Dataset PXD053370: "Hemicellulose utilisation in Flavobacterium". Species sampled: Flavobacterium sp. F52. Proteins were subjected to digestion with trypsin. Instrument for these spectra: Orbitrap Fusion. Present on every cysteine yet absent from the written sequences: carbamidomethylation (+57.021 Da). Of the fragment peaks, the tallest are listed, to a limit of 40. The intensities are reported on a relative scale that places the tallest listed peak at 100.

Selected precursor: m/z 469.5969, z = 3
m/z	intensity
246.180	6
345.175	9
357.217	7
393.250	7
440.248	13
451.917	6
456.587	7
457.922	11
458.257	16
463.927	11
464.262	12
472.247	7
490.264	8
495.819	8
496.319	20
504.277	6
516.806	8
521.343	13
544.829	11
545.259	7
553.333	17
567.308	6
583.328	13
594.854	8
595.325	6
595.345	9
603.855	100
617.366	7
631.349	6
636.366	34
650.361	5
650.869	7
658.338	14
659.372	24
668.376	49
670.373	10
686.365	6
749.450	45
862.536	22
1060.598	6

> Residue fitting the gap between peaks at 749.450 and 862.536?
The spacing comes out at 113.086. That corresponds to leucine or isoleucine (L/I), residue mass 113.084.

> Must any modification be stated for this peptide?
No, nothing to report.

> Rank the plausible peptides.
AETDKIIDKFVK
Confidence: fairly high, 90%

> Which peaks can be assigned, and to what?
{"y2": 246.18, "y3": 393.25, "y4": 521.34, "y5": 636.37, "y6": 749.45, "y7": 862.54, "y8^2": 495.82, "y9^2": 553.33, "y10^2": 603.86, "y11^2": 668.38, "b5": 545.26, "b6": 658.34, "y10-18^2": 594.85, "y10-17^2": 595.35, "y11-18^2": 659.37, "precursor-17^3": 463.93, "int TDK": 345.18, "int TDKI": 458.26, "int DKFV": 490.26, "int IDKF": 504.28, "precursor-17^3 isotope": 464.26}

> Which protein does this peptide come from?
Uncharacterized protein (NU08_4356, A0A444VSJ0, Flavobacterium anhuiense), residues 289 to 300; the same sequence is also encoded elsewhere (other genes: 1).